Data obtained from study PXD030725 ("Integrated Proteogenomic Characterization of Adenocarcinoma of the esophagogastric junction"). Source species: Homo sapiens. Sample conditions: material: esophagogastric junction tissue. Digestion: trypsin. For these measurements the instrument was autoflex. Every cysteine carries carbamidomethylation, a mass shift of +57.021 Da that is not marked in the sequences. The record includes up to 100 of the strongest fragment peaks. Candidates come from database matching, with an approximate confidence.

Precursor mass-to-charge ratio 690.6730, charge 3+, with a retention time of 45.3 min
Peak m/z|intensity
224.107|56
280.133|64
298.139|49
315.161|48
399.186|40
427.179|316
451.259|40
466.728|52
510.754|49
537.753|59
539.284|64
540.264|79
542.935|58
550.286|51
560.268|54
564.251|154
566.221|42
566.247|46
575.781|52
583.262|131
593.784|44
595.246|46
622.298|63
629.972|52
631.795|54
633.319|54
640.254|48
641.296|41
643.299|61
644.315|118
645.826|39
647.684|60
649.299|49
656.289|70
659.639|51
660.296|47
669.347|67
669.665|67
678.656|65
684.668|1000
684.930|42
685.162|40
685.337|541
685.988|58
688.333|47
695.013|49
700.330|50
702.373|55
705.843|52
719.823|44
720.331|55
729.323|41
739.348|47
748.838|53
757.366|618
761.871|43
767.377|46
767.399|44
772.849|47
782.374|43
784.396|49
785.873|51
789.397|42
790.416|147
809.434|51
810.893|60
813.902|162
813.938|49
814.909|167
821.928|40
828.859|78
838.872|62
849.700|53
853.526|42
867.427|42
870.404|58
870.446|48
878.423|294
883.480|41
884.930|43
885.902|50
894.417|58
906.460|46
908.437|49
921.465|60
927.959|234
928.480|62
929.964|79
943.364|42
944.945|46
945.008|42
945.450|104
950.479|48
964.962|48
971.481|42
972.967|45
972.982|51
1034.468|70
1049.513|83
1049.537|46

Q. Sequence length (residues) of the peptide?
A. 17 amino acid residues.

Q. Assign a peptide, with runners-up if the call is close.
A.
1. QSVELPETHQMLLQTCR: firm, 99%

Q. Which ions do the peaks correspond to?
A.
| m/z | ion |
|---|---|
| 298.139 | b3-NH3 |
| 315.161 | b3 |
| 427.179 | b4-NH3 |
| 539.284 | b5-H2O |
| 540.264 | b5-NH3 |
| 564.251 | y4 |
| 593.784 | y9(2+) |
| 631.795 | b11-H2O(2+) |
| 644.315 | y10(2+) |
| 684.668 | parent-H2O(3+) |
| 688.333 | b12-H2O(2+) |
| 700.330 | y11-NH3(2+) |
| 748.838 | y12-NH3(2+) |
| 757.366 | y12(2+) |
| 790.416 | y6 |
| 813.902 | y13(2+) |
| 878.423 | y14(2+) |
| 921.465 | y7 |
| 927.959 | y15(2+) |
| 971.481 | y16(2+) |
| 1049.513 | y8 |